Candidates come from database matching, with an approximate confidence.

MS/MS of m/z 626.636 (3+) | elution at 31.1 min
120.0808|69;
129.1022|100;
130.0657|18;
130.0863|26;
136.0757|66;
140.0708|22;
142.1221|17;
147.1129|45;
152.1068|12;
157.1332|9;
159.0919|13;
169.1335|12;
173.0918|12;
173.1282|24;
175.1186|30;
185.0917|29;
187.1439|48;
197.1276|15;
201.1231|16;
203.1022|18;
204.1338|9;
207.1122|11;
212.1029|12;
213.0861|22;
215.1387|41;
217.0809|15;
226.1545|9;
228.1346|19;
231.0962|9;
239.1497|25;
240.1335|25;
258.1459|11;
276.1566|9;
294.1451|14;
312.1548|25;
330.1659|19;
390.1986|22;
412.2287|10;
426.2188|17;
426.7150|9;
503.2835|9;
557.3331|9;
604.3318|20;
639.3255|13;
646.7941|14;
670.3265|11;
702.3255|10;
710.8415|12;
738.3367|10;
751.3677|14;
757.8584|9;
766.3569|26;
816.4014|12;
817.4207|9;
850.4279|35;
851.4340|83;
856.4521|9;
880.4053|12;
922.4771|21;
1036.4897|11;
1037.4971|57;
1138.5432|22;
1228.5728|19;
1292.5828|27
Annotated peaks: y(1)-H2O 129.1022, y(2)-NH3^2+ 130.0657, y(1)-NH3 130.0863, y(1) 147.1129, immonium W 159.0919, a(2) 203.1022, b(2)-H2O 213.0861, b(2) 231.0962, y(2)-H2O 258.1459, y(2) 276.1566, b(3)-H2O 312.1548, b(3) 330.1659, y(3) 390.1986, b(7)-H2O^2+ 426.2188, b(7)-NH3^2+ 426.7150, y(4) 503.2835, y(5) 604.3318, y(10)^2+ 646.7941, y(11)-NH3^2+ 702.3255, y(11)^2+ 710.8415, y(6) 751.3677, y(12)-NH3^2+ 766.3569, b(7)-H2O 851.4340, y(7) 880.4053, y(10) 1292.5828
Call: ETVQKPWEEM[Oxidation]TLNEK
Conf.: 0.99
Modified residues: oxidation on M10
Formula: C81H128N20O29S
Theoretical neutral mass: 1876.8877 Da
Explained intensity: 42%
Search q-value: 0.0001
Residues whose order the peaks leave open: E1-T2, P6-E8

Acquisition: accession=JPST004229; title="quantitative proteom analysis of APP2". Biological source: Arabidopsis thaliana. Protease: trypsin. Spectra were acquired by HCD fragmentation; the instrument was Orbitrap Exploris 480.